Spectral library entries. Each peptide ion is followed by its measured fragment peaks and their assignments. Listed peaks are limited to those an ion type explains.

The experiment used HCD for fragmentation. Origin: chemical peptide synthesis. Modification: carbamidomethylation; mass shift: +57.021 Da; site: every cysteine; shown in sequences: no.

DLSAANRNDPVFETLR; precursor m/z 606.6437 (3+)
-----
* 120.081; 2 F immonium
* 169.134; 2 internal PV-CO
* 197.128; 1 internal PV
* 201.124; 53 a2
* 229.118; 19 b2
* 298.140; 4 b3-H2O
* 316.150; 6 b3
* 333.185; 3 y5++
* 369.177; 4 b4-H2O
* 387.187; 1 b4
* 389.251; 3 y3
* 431.245; 9 y7++
* 470.218; 3 b9-H2O++
* 479.224; 3 b9++
* 518.295; 5 y4
* 527.750; 4 b10++
* 568.285; 2 b11-H2O++
* 568.774; 1 b11-NH3++
* 577.283; 2 b11++
* 600.640; 8 precursor-H2O+++
* 600.974; 11 precursor-NH3+++
* 665.363; 26 y5
* 680.852; 8 y11++
* 716.372; 22 y12++
* 751.890; 23 y13++
* 764.434; 3 y6
* 786.403; 3 y14-H2O++
* 786.897; 6 y14-NH3++
* 795.406; 100 y14++
* 861.484; 11 y7
* 957.440; 7 b9
-----
Posterior probability: 99%